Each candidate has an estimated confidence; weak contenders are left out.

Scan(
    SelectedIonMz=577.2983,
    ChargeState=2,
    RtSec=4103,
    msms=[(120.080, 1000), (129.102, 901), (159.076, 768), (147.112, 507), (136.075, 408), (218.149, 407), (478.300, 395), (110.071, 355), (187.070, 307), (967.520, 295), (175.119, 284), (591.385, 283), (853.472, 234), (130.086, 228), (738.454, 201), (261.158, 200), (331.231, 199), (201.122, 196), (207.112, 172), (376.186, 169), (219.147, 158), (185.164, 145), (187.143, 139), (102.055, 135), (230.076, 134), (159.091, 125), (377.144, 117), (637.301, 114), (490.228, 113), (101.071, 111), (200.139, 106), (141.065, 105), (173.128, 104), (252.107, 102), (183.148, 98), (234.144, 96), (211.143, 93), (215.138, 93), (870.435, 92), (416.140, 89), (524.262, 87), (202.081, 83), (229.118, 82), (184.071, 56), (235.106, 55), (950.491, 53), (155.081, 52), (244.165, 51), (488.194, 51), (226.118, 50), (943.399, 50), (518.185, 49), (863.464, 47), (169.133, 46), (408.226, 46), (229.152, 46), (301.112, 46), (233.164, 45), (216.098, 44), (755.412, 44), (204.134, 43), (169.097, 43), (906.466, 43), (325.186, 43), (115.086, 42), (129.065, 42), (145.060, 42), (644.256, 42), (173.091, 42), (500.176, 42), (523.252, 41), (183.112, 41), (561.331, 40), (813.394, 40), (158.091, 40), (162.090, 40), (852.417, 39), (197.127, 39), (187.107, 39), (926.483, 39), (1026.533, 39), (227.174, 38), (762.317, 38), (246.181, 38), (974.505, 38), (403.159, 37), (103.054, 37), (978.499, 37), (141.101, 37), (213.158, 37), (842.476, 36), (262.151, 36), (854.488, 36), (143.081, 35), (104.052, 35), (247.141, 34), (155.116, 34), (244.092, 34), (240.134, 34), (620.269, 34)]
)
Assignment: DANDFIFIAK, very strong, 99%
PTMs: none; Calculated monoisotopic mass: 1152.5815 Da; Mass error: +0.5 ppm; From protein: Uncharacterized protein (VC_2499, Q9KP76); Measured neutral mass: 1152.582 Da; Stretches of unproven order: D1-A2
Marked peaks: 147.112 (y1) | 218.149 (y2) | 331.231 (y3) | 478.300 (y4) | 591.385 (y5) | 738.454 (y6) | 853.472 (y7) | 967.520 (y8) | 187.070 (b2) | 301.112 (b3) | 416.140 (b4) | 129.102 (y1-H2O) | 130.086 (y1-NH3) | 200.139 (y2-H2O) | 201.122 (y2-NH3) | 950.491 (y8-NH3) | 159.076 (a2) | 202.081 (internal ND-CO) | 230.076 (internal ND) | 233.164 (internal FI-CO) | 261.158 (internal FI) | 376.186 (internal DFI) | 377.144 (internal NDF) | 408.226 (internal FIF) | 490.228 (internal NDFI) | 523.252 (internal DFIF) | 120.080 (imm(F))

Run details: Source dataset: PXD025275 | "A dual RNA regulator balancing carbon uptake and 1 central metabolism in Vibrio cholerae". The sample material stems from Vibrio cholerae O1 biovar El Tor str. N16961. The sample: material: cell lysate immunoprecipitate; genotype: wild type with SPA-tagged vcdP over-expression plasmid; treatment: anti-FLAG pull-down; medium: LB; time: mid-log phase. Digestion enzyme: trypsin. Fragmentation by HCD; spectra measured on Q Exactive Plus.